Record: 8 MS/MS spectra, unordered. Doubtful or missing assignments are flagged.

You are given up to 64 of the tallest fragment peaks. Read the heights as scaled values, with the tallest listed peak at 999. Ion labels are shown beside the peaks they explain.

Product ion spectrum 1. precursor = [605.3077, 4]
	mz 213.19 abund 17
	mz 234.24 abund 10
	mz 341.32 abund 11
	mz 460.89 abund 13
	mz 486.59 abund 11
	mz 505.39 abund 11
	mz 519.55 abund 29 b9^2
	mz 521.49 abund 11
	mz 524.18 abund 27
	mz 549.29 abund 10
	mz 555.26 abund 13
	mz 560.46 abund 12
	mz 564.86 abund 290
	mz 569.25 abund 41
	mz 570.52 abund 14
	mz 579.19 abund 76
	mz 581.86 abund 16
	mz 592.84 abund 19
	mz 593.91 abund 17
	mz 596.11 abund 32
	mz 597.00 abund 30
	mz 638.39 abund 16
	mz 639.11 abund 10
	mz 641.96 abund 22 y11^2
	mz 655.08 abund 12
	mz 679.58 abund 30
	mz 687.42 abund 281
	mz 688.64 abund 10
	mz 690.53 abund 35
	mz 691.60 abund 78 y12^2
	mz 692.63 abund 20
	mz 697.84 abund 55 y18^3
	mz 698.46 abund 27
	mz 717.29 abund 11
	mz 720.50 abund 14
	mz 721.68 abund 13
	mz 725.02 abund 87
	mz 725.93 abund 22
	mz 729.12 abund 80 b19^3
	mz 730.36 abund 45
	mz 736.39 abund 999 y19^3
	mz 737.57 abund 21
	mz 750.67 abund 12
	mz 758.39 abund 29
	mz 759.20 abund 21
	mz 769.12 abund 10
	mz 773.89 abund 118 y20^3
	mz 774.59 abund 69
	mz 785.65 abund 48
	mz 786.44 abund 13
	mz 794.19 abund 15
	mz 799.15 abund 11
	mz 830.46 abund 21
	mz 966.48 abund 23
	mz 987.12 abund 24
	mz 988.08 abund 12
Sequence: VLDERPNNVVDIFEDVSKDSK 50%
Precursor neutral mass: 2417.202 Da

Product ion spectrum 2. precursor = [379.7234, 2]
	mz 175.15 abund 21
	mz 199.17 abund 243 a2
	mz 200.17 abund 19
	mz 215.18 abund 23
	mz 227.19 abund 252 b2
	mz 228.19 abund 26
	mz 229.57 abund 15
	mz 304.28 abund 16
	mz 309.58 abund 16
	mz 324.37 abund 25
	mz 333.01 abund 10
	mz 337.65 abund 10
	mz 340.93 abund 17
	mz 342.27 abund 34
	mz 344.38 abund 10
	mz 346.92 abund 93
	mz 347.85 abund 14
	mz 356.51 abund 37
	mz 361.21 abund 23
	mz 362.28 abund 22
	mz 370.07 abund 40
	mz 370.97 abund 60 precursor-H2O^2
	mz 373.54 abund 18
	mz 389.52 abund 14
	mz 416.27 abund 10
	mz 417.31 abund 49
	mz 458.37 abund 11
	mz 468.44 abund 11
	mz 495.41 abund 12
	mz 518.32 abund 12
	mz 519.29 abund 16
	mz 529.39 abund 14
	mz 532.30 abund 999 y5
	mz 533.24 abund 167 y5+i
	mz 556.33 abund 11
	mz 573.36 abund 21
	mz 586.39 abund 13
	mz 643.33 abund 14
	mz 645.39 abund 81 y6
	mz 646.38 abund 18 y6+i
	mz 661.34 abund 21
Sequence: IIAQADK 15%; else IINAAEK 10%; else LLNAAEK 10%
Precursor neutral mass: 757.432 Da

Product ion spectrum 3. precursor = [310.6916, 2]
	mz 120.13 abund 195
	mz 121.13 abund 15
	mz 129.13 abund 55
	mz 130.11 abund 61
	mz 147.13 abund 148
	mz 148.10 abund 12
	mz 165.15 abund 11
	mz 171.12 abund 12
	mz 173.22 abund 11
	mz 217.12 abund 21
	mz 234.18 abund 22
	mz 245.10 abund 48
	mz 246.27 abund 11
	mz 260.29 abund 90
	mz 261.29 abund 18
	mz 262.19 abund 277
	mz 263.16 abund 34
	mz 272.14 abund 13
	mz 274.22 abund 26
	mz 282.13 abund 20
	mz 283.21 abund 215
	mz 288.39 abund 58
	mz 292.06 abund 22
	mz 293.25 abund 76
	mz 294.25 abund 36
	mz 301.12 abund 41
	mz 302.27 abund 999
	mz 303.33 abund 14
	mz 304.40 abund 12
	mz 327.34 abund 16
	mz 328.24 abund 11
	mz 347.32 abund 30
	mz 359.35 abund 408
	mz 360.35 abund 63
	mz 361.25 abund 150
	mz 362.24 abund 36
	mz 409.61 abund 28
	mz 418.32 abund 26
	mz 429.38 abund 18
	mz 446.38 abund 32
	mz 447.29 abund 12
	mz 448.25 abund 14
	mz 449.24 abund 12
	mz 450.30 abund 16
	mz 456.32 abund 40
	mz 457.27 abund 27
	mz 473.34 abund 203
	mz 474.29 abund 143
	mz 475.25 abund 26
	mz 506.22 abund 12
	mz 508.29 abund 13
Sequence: not identified
Precursor neutral mass: 619.369 Da

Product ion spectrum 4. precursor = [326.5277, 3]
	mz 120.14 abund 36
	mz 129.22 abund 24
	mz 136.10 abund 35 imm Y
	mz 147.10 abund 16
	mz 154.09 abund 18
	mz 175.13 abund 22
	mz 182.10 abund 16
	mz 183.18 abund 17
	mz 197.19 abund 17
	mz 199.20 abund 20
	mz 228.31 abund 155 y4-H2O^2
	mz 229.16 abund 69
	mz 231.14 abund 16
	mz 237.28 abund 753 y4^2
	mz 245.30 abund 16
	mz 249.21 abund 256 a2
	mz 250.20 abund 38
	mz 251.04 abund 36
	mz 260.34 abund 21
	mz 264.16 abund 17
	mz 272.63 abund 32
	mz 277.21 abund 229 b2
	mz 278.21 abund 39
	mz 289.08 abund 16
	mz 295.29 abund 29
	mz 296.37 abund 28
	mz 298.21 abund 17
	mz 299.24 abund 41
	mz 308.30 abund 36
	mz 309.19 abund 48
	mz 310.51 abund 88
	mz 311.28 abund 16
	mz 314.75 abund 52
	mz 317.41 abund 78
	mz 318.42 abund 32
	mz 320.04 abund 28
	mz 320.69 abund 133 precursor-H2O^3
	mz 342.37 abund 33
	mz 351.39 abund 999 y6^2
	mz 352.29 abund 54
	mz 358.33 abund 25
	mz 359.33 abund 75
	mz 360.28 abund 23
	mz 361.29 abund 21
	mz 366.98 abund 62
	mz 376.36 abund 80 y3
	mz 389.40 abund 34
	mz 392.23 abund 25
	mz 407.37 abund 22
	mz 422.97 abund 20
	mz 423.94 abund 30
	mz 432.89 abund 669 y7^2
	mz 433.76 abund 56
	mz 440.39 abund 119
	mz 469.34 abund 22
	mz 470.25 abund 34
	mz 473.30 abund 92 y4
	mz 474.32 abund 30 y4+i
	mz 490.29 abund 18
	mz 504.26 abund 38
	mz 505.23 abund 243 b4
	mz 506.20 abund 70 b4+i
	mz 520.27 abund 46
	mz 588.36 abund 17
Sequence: LYLDPTKK 90%
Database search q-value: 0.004; Precursor neutral mass: 976.561 Da

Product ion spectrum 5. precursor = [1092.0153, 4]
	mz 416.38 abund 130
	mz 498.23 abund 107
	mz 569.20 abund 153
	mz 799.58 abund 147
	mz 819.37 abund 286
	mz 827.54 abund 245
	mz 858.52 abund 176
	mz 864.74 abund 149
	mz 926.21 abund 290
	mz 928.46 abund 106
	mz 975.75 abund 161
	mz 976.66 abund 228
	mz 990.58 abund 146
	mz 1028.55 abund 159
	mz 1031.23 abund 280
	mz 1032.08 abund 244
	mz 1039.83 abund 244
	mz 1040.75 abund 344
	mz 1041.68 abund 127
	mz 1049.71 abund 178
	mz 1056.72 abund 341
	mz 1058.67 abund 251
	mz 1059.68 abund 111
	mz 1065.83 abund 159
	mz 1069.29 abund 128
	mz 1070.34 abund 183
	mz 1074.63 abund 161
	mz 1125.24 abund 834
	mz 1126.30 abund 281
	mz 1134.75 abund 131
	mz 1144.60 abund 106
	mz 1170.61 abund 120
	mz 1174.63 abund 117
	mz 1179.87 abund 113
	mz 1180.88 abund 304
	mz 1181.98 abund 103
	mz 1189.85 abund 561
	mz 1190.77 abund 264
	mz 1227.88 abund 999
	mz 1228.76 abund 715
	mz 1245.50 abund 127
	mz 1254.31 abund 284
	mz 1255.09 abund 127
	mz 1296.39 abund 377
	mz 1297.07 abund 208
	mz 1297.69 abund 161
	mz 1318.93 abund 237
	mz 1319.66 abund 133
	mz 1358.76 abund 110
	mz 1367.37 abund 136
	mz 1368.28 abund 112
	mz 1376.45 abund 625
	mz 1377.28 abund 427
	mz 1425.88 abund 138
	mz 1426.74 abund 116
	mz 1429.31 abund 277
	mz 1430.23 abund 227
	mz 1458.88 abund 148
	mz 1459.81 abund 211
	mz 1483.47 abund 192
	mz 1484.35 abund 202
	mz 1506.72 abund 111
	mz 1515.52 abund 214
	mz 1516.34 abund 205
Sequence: not identified
Precursor neutral mass: 4364.032 Da

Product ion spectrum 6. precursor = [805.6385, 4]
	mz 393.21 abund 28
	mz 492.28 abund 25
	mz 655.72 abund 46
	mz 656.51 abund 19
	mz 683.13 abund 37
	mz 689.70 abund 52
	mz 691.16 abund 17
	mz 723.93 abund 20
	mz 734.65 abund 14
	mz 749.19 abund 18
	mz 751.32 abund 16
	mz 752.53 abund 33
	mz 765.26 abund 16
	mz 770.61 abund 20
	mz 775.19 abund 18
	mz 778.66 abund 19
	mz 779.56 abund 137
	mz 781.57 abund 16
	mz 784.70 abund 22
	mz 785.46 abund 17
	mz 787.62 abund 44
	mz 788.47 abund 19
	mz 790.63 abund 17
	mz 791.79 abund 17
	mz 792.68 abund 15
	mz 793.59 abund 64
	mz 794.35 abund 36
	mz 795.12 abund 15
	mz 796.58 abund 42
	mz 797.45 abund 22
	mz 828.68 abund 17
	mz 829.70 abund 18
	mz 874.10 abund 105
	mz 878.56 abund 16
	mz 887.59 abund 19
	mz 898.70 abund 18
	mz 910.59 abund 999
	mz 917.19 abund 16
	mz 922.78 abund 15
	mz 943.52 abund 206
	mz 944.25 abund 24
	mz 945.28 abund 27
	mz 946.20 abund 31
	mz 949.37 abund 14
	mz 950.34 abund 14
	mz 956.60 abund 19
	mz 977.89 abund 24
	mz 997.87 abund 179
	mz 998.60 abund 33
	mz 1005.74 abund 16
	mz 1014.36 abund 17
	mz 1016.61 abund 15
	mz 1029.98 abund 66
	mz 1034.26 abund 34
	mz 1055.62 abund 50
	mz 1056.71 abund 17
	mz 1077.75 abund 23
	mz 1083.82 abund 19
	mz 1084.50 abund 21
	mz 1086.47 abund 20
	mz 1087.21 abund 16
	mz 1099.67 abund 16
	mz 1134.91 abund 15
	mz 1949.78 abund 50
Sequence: none found
Precursor neutral mass: 3218.525 Da

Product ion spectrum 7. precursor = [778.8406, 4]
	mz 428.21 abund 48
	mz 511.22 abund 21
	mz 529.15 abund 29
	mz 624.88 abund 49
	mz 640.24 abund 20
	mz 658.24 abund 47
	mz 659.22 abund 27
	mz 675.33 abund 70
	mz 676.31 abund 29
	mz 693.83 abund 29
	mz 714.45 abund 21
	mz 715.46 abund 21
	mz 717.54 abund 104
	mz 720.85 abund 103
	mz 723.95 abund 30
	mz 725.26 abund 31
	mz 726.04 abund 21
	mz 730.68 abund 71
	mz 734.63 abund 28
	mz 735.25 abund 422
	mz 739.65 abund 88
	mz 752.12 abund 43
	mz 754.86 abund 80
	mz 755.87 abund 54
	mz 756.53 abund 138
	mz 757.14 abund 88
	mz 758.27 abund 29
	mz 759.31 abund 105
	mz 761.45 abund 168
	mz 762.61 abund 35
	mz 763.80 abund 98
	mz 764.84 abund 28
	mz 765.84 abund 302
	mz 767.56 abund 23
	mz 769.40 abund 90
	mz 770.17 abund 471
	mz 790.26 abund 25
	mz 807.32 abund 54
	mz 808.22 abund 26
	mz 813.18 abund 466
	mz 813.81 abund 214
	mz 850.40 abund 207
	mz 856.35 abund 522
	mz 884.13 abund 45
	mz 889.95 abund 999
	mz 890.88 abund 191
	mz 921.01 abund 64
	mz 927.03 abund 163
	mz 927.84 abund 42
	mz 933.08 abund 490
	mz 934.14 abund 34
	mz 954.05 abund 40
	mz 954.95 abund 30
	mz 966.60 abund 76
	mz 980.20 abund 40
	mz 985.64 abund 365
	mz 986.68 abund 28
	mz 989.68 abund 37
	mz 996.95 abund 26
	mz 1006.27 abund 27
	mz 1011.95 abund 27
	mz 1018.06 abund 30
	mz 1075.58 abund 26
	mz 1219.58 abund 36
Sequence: unknown
Precursor neutral mass: 3111.333 Da

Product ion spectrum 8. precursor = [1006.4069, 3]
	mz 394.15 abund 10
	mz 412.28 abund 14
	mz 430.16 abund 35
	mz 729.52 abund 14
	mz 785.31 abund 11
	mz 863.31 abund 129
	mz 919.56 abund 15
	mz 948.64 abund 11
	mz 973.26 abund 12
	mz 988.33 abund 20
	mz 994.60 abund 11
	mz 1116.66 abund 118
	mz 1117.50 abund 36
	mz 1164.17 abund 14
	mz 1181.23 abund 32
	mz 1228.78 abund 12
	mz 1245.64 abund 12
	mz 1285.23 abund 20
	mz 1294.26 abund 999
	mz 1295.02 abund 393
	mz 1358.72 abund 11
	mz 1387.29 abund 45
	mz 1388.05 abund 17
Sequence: unidentified
Precursor neutral mass: 3016.199 Da

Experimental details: Taxon: Magallana gigas. The protease used was trypsin. MS2 resolution: low (0.5 m/z tolerance).